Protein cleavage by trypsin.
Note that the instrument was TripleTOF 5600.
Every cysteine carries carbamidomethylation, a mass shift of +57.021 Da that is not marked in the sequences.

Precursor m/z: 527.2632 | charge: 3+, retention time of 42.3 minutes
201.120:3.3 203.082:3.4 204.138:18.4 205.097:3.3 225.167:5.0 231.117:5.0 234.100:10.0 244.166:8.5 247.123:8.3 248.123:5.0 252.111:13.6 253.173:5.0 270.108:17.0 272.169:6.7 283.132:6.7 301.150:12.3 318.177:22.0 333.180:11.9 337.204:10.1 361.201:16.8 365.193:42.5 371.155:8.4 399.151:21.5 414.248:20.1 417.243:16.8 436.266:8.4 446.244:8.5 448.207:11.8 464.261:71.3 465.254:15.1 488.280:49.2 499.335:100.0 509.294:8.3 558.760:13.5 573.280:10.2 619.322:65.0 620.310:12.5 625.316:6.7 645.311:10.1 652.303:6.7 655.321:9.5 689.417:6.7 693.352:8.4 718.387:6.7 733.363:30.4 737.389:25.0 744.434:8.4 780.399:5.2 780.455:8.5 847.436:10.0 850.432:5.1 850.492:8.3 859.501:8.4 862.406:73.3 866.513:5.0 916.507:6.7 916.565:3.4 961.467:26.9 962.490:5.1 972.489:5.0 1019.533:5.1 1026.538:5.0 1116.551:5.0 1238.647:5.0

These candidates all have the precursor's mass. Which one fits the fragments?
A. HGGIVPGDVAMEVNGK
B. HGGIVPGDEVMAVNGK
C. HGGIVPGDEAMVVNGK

Option B: HGGIVPGDEVMAVNGK. b and y ions matched to peaks: 10 for A, 15 for B and 12 for C.

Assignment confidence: very likely, 90%
What each peak is: 862.406 [b9+] | 464.261 [b5+] | 619.322 [y6+] | 488.280 [y5+] | 365.193 [b4+] | 733.363 [b8+] | 961.467 [b10+] | 318.177 [y3+] | 399.151 [internal-PGDE] | 204.138 [y2+] | 270.108 [internal-PGD] | 417.243 [y4+] | 252.111 [b3+] | 301.150 [y3-NH3+] | 573.280 [b12-H2O++] | 234.100 [b3-H2O+] | 847.436 [y8+] | 446.244 [b5-H2O+] | 436.266 [a5+] | 693.352 [y14++] | 718.387 [y7+] | 231.117 [internal-VM] | 1116.551 [y11+]